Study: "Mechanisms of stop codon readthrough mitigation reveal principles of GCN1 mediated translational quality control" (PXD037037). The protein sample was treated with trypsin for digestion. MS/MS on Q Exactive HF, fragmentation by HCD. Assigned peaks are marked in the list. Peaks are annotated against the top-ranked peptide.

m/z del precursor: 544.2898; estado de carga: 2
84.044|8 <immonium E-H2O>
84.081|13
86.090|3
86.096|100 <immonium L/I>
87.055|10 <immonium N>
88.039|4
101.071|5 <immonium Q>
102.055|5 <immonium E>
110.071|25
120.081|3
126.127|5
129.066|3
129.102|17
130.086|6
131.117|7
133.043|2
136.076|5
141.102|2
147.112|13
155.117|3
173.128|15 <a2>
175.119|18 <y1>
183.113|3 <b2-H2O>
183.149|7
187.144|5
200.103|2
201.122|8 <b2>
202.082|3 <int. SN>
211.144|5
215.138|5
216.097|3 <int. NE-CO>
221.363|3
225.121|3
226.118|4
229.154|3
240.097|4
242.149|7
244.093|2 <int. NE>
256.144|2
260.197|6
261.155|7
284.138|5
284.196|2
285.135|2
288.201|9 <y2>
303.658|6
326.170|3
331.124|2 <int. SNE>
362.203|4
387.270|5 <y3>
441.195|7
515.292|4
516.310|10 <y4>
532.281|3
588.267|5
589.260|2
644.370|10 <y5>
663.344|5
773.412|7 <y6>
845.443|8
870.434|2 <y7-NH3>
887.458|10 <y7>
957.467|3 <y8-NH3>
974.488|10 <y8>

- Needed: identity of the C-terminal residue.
  That is arginine (R).

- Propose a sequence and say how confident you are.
  LSNEQEVLR
Probability: 99%